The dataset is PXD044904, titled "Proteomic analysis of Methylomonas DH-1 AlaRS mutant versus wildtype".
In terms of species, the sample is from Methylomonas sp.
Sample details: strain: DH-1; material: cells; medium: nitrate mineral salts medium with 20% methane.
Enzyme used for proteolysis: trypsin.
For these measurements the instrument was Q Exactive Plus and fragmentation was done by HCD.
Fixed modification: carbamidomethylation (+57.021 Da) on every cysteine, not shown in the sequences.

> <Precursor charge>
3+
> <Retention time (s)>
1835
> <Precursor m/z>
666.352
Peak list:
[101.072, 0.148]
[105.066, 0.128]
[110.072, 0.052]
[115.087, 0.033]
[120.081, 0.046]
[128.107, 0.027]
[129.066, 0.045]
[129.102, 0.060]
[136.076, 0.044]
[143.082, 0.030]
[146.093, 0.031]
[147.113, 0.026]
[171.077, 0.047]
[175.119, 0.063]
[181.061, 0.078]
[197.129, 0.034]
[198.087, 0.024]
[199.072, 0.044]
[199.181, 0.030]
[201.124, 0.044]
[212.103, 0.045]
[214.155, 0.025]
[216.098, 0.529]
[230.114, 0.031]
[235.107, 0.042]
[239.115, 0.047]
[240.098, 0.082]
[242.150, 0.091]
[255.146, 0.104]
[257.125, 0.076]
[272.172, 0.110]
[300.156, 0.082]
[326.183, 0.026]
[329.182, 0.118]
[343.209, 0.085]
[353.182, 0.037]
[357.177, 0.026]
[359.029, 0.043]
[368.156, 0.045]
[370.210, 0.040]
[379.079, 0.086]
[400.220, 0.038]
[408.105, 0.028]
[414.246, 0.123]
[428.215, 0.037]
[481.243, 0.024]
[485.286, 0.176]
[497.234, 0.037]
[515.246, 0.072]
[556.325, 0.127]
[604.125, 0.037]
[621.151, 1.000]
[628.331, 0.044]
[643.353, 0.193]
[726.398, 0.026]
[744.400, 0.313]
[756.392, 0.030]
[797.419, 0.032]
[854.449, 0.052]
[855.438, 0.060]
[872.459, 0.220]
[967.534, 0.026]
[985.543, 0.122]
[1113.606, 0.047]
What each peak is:
y1: 175.12
y2: 272.17
y3: 343.21
y4: 414.25
y5: 485.29
y6: 556.33
y7: 643.35
y8: 744.40
y9: 872.46
y10: 985.54
y11: 1113.61
b2: 216.10
b3: 329.18
b4: 400.22
b5: 515.25
b6: 628.33
b7: 756.39
y2-17: 255.15
y3-17: 326.18
y9-18: 854.45
y9-17: 855.44
y9-17(2+): 428.22
y10-18: 967.53
b2-18: 198.09
b2-17: 199.07
b5-18: 497.23
int. AA-28: 115.09
int. AA: 143.08
int. QT-18: 212.10
int. QI-28: 214.16
int. QT: 230.11
int. QI: 242.15
int. QQ: 257.13
int. IAD: 300.16
int. DLQ: 357.18
int. LQQ: 370.21
imm(Q): 101.07
Peptide: SQIADLQQQLQTSAAAAPR [0.99]
Theoretical neutral mass: 1996.0338 Da; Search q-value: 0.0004; Protein match: DUF2076 domain-containing protein (A1507_07700, A0A177NN30); Location: 93-111; Precursor neutral mass: 1996.034 Da